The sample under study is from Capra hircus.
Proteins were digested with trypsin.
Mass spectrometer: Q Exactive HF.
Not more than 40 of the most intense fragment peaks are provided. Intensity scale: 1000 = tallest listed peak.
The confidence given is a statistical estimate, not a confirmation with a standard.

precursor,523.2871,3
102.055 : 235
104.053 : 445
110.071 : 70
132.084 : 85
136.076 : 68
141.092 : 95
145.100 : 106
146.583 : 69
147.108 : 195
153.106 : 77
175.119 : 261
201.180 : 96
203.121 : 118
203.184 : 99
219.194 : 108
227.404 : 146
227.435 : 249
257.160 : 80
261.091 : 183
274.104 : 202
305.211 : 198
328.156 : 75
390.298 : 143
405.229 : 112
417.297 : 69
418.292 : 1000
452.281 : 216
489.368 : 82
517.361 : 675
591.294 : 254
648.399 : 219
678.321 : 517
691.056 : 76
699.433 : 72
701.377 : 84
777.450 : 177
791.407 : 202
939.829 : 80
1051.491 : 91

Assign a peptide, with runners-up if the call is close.
(itraq8)-LVMELSGEMVR
P(correct): 99%

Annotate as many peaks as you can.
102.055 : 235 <Imm-E>
104.053 : 445 <Imm-M>
110.071 : 70 <n/a>
132.084 : 85 <n/a>
136.076 : 68 <n/a>
141.092 : 95 <n/a>
145.100 : 106 <n/a>
146.583 : 69 <n/a>
147.108 : 195 <n/a>
153.106 : 77 <n/a>
175.119 : 261 <y1>
201.180 : 96 <n/a>
203.121 : 118 <y3^2>
203.184 : 99 <n/a>
219.194 : 108 <n/a>
227.404 : 146 <n/a>
227.435 : 249 <n/a>
257.160 : 80 <y2-NH3>
261.091 : 183 <internal-ME>
274.104 : 202 <internal-SGE>
305.211 : 198 <intact tag>
328.156 : 75 <n/a>
390.298 : 143 <a1>
405.229 : 112 <y3>
417.297 : 69 <n/a>
418.292 : 1000 <b1>
452.281 : 216 <n/a>
489.368 : 82 <a2>
517.361 : 675 <b2>
591.294 : 254 <y5>
648.399 : 219 <b3>
678.321 : 517 <y6>
691.056 : 76 <n/a>
699.433 : 72 <n/a>
701.377 : 84 <n/a>
777.450 : 177 <b4>
791.407 : 202 <y7>
939.829 : 80 <n/a>
1051.491 : 91 <y9>

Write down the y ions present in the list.
y1, y3, y5, y6, y7 and y9.

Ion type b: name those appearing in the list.
b1, b2, b3 and b4.

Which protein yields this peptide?
NADH dehydrogenase [ubiquinone] iron-sulfur protein 2, mitochondrial (A0A8C2N7Y9), residues 97 to 107 (not unique: other genes encoding it, 6).